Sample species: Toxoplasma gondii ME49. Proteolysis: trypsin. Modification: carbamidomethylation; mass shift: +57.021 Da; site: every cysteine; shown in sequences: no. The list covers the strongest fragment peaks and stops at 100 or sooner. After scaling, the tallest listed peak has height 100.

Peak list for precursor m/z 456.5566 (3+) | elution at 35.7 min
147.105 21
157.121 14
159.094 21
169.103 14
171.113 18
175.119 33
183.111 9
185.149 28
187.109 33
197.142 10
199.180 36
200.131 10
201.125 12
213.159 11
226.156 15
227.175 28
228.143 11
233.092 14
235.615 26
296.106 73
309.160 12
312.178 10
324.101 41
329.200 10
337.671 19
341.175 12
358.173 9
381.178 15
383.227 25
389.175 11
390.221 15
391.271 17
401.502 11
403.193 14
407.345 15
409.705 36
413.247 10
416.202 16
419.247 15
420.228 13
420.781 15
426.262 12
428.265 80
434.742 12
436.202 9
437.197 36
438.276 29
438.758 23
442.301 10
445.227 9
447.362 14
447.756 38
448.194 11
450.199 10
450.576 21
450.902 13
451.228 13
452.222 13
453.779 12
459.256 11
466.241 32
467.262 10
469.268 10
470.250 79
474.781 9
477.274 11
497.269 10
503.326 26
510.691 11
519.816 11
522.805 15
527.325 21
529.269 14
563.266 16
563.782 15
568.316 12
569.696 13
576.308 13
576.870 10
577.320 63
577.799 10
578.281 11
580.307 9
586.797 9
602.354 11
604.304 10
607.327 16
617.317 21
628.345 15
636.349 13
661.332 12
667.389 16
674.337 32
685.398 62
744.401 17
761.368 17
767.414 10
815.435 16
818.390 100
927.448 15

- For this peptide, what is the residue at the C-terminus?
  R (arginine).

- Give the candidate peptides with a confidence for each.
  CYLIGSGFSAHR
How sure: very high

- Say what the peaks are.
  175.119 y1, 312.178 y2, 470.250 y4, 617.317 y5, 309.160 y5^2, 674.337 y6, 337.671 y6^2, 761.368 y7, 818.390 y8, 466.241 y9^2, 324.101 b2, 296.106 a2